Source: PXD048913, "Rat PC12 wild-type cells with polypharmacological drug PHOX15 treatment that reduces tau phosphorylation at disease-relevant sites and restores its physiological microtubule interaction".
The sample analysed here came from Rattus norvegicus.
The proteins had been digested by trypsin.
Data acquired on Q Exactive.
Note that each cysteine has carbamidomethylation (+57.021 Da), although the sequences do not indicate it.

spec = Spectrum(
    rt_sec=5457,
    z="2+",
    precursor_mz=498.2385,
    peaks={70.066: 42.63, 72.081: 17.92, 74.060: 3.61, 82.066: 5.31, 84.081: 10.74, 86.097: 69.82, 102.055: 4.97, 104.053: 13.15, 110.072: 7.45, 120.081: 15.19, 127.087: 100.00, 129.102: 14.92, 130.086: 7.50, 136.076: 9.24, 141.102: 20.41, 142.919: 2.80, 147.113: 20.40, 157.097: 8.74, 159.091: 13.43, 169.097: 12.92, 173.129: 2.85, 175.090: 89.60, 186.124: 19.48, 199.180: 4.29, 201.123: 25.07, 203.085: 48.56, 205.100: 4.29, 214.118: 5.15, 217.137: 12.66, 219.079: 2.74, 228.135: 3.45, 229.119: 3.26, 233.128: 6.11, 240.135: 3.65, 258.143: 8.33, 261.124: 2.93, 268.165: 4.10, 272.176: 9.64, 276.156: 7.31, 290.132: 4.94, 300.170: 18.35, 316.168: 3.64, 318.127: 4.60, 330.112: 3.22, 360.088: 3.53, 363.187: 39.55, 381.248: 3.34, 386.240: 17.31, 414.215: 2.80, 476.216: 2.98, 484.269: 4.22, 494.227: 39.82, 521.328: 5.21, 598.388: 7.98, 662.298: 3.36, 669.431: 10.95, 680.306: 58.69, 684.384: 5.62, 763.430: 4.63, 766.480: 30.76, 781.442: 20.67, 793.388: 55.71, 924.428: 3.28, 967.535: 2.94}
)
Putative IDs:
#1 AMLWMSEK (99%)
Formula: C44H70N10O12S2
Calculated monoisotopic mass: 994.4616 Da
Precursor mass error: +0.8 ppm
Bond coverage: 7 of 7
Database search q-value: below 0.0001
Protein: ATP-dependent 6-phosphofructokinase, liver type (Pfkl, P30835)
Residues: 682-689
Order not shown by the fragments: none
Assigned peaks: 175.090 = a2; 86.097 = imm. L/I; 680.306 = y5; 793.388 = y6; 203.085 = b2; 494.227 = y4; 363.187 = y3; 147.113 = y1; 300.170 = internal LW; 129.102 = y1-H2O; 159.091 = imm. W; 104.053 = imm. M; 84.081 = imm. K-NH3; 272.176 = internal LW-CO; 258.143 = y2-H2O; 130.086 = y1-NH3; 276.156 = y2; 102.055 = imm. E; 290.132 = internal WM-CO; 318.127 = internal WM; 316.168 = b3; 662.298 = y5-H2O; 924.428 = y7; 476.216 = y4-H2O; 219.079 = internal MS
Likely also present: DIPAVLPAAK (2+, m/z 497.80): 229.119 = b2; 386.240 = y4; 598.388 = y6; 669.431 = y7; 766.480 = y8